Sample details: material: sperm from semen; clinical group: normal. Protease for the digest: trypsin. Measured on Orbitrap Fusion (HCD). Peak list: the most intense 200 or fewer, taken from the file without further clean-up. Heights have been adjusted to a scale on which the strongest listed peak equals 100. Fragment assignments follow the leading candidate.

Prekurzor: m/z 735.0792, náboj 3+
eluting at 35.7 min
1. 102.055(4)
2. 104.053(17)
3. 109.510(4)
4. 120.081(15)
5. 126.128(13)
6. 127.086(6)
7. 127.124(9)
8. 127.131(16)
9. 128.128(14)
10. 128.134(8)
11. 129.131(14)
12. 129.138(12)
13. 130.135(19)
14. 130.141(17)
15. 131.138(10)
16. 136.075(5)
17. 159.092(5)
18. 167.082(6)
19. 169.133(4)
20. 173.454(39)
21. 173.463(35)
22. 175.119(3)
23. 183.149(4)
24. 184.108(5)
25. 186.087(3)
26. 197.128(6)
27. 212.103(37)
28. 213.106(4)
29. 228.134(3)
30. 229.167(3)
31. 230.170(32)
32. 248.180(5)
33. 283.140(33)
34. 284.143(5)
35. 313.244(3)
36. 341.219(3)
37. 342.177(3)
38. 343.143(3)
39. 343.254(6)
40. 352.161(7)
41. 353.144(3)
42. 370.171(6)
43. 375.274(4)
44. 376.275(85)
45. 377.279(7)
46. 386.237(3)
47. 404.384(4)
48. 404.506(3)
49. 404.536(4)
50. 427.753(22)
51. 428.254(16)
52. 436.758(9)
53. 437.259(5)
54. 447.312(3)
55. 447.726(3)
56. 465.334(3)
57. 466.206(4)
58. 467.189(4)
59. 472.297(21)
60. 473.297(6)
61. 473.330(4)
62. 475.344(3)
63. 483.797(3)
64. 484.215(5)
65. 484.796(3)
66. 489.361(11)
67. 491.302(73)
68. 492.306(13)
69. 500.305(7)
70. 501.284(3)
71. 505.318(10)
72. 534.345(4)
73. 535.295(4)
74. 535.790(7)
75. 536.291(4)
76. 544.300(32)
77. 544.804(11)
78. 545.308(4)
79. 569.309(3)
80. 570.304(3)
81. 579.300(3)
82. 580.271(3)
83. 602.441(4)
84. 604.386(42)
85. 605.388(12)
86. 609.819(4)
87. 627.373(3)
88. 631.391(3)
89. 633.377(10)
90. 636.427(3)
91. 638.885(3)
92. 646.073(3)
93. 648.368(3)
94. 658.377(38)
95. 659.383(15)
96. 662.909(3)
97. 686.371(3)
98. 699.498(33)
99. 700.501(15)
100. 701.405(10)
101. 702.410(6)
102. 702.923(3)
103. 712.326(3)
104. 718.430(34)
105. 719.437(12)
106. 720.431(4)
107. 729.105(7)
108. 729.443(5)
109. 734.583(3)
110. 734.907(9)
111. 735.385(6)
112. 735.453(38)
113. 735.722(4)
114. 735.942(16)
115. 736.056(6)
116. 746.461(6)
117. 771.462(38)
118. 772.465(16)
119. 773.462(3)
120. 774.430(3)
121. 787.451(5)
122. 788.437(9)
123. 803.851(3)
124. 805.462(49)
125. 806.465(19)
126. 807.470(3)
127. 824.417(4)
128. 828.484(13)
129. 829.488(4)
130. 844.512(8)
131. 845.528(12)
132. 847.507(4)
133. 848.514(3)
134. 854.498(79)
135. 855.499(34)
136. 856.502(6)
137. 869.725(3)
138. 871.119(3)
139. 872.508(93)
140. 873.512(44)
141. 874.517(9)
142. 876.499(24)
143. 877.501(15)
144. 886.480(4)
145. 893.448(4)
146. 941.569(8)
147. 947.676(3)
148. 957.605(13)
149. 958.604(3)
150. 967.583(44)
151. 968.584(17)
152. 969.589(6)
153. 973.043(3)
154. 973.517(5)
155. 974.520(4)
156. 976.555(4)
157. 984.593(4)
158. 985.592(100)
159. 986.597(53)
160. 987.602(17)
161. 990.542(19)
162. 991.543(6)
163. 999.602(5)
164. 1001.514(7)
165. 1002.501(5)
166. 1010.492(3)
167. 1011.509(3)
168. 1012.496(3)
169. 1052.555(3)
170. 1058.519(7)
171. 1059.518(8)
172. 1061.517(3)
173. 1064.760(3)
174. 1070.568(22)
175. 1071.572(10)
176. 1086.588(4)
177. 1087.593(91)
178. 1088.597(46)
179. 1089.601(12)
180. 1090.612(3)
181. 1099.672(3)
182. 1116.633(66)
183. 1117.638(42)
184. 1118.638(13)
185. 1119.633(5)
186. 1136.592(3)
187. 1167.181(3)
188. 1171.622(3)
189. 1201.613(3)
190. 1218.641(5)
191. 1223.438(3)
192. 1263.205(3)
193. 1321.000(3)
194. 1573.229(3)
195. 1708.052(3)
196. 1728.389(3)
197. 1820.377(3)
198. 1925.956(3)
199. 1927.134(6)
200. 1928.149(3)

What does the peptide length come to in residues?
It contains 15 residues.

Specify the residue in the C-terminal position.
K, lysine.

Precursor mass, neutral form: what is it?
Result 2202.216 Da; calc: (m/z − 1.00728) × 3.

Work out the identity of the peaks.
376.275 is y1 +K[+229.1629], 491.302 is y2 +D, 604.386 is y3 +L, 718.430 is y4 +N, 805.462 is y5 +S, 876.499 is y6 +A, 990.542 is y7 +N, 1087.593 is y8 +P, 544.300 is y8^2, 1218.641 is y9 +M, 609.819 is y9^2, 343.254 is b1 +[+229.1629]-L, 472.297 is b2 +E, 658.377 is b3 +W, 771.462 is b4 +L, 872.508 is b5 +T, 985.592 is b6 +L, 1116.633 is b7 +M, 701.405 is y4-NH3, 787.451 is y5-H2O, 788.437 is y5-NH3, 973.517 is y7-NH3, 1070.568 is y8-NH3, 535.295 is y8-H2O^2, 535.790 is y8-NH3^2, 1201.613 is y9-NH3, 854.498 is b5-H2O, 967.583 is b6-H2O, 844.512 is a5, 184.108 is internal PN-CO, 186.087 is internal NA, 212.103 is internal PN, 228.134 is internal NL, 283.140 is internal PNA, 343.143 is internal MPN, 370.171 is internal PNAS, 484.215 is internal PNASN, 102.055 is immonium E, 104.053 is immonium M, 159.092 is immonium W, 230.170 is tag ion, 126.128 is reporter, 127.124 is reporter, 127.131 is reporter, 128.128 is reporter, 128.134 is reporter, 129.131 is reporter, 129.138 is reporter, 130.135 is reporter, 130.141 is reporter, 131.138 is reporter, 213.106 is internal PN 13C, 284.143 is internal PNA 13C, 377.279 is y1 13C, 473.297 is b2 13C, 492.306 is y2 13C, 536.291 is y8-NH3^2 13C, 544.804 is y8^2 13C, 545.308 is y8^2 13C2, 605.388 is y3 13C, 659.383 is b3 13C, 702.410 is y4-NH3 13C, 719.437 is y4 13C, 772.465 is b4 13C, 773.462 is b4 13C2, 806.465 is y5 13C, 807.470 is y5 13C2, 855.499 is b5-H2O 13C, 856.502 is b5-H2O 13C2, 873.512 is b5 13C, 874.517 is b5 13C2, 877.501 is y6 13C, 968.584 is b6-H2O 13C, 969.589 is b6-H2O 13C2, 974.520 is y7-NH3 13C, 986.597 is b6 13C, 987.602 is b6 13C2, 991.543 is y7 13C, 1071.572 is y8-NH3 13C, 1088.597 is y8 13C, 1089.601 is y8 13C2, 1090.612 is y8 13C3, 1117.638 is b7 13C, 1118.638 is b7 13C2, 1119.633 is b7 13C3

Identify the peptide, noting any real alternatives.
[+229.1629]-LEWLTLMPNASNLDK[+229.1629] [near certain, 99%]

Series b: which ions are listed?
b1, b2, b3, b4, b5, b6 and b7.

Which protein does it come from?
Extended synaptotagmin-2 (ESYT2, A0FGR8), residues 503 to 517.